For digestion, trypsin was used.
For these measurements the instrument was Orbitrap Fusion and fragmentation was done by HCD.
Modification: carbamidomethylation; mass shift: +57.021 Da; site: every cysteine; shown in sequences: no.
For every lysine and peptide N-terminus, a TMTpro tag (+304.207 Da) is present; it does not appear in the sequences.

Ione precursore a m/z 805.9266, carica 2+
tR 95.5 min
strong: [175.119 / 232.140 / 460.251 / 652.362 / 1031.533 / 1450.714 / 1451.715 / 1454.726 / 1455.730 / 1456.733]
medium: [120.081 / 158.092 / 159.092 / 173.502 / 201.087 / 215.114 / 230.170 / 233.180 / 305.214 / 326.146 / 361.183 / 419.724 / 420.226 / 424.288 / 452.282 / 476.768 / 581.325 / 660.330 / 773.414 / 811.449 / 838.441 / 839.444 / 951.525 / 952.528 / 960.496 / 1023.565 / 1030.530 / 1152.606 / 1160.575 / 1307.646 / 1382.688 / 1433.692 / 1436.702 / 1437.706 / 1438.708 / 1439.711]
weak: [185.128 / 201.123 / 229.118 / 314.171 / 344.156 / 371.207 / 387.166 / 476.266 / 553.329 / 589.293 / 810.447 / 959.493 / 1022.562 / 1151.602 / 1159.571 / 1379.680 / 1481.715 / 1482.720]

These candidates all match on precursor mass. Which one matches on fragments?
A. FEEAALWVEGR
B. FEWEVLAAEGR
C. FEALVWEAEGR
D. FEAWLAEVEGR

D - FEAWLAEVEGR. Compare the matched b and y ions: 9 for A, 7 for B, 9 for C and 17 for D.

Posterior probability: 99%
Peak identities: y1 = 175.12, y2 = 232.14, y3 = 361.18, y4 = 460.25, y5 = 589.29, y6 = 660.33, y7 = 773.41, y8 = 959.49, y9 = 1030.53, y10 = 1159.57, b1 = 452.28, b2 = 581.33, b3 = 652.36, b4 = 838.44, b5 = 951.53, b6 = 1022.56, b7 = 1151.60, y1-NH3 = 158.09, y2-NH3 = 215.11, y3-NH3 = 344.16, a1 = 424.29, a2 = 553.33, a4 = 810.45, LAE internal = 314.17, AWL internal = 371.21, EAW internal = 387.17, imm. F = 120.08, imm. W = 159.09, whole tag = 305.21, b4 isotope = 839.44